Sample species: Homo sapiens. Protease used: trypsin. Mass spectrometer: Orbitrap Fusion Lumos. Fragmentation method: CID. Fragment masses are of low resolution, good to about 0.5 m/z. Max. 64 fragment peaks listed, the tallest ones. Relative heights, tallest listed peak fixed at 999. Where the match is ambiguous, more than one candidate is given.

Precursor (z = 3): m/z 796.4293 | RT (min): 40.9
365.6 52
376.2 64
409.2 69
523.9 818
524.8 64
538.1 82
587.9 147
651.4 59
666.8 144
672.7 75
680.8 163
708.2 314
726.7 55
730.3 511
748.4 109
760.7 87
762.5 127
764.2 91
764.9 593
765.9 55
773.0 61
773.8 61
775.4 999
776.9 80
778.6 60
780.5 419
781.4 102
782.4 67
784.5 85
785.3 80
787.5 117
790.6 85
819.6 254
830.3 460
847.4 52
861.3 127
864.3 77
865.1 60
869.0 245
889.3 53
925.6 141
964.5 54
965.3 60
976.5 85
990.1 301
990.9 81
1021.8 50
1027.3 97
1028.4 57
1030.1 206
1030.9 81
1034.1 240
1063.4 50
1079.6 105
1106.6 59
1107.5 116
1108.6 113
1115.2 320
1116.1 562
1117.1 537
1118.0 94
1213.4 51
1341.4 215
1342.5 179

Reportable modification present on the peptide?
Yes, report a TMT 6/10/11-plex tag on the N-terminus and a TMT 6/10/11-plex tag on K4.

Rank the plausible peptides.
- [TMT6plex]-VMNK[TMT6plex]DQWYNVLEFSR (99%)

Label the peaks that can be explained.
523.9,b5++
990.1,b12++
819.6,b9++
869.0,b10++
1341.4,y10
1030.1,y14++
1342.5,y10 13C
680.8,b7++
587.9,b6++
925.6,b11++
762.5,b8++
1107.5,b14++
1027.3,y8
790.6,precursor-H2O+++
538.1,y4
864.3,y7
409.2,y3
651.4,y5
1028.4,y8 13C
964.5,y13++
847.4,y7-NH3
1213.4,y9

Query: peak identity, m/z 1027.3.
Identity of m/z 1027.3: y8 - the last 8 residues (YNVLEFSR), charge 1+.

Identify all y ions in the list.
y3, y4, y5, y7, y8, y9, y10, y13 and y14.

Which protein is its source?
DCN1-like protein 5 (DCUN1D5, Q9BTE7), residues 191 to 205.

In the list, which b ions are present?
b5, b6, b7, b8, b9, b10, b11, b12 and b14.